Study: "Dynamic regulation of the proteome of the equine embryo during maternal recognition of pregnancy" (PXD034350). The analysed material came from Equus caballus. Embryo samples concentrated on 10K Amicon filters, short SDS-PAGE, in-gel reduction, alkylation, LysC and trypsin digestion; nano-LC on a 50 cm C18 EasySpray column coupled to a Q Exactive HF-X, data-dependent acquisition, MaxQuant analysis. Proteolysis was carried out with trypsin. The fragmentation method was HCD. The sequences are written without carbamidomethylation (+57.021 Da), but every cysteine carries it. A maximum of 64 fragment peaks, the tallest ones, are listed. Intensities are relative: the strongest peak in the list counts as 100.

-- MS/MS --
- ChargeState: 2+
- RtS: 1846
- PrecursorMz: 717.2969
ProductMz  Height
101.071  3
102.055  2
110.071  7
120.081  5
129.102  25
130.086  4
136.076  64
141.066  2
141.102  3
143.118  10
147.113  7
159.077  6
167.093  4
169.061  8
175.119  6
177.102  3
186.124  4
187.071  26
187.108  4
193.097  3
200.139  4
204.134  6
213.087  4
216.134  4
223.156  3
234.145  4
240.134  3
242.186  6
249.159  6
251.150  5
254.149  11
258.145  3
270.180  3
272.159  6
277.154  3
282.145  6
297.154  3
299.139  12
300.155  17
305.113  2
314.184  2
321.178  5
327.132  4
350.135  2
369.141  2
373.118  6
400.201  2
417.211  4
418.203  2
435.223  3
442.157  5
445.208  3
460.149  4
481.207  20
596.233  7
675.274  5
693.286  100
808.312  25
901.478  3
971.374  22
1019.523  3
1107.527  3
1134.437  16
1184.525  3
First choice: EGIYYDPDCSSK
Posterior probability: 0.99
Runners-up: n/a
Modified residues: only the fixed ones
Molecular formula: C61H88N14O24S
Theoretical neutral mass: 1432.5817 Da
Matched intensity: 76%
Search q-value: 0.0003
Source protein: Cathepsin L (CTSL, F7BZ41)
Neutral mass: 1432.579 Da
Stretches of unproven order: E1-G2
Fragment ions: a1 102.06, y1-H2O 129.10, y1-NH3 130.09, immonium Y 136.08, y1 147.11, a2 159.08, b2-H2O 169.06, b2 187.07, int DP 213.09, y2-H2O 216.13, y2 234.15, int IY-CO 249.16, a3 272.16, int IY 277.15, b3-H2O 282.15, int YY-CO 299.14, b3 300.16, y3 321.18, int YY 327.13, int PDC 373.12, int YYD 442.16, b4-H2O 445.21, int PDCS 460.15, y4 481.21, y5 596.23, y6-H2O 675.27, y6 693.29, y7 808.31, y8 971.37, y9 1134.44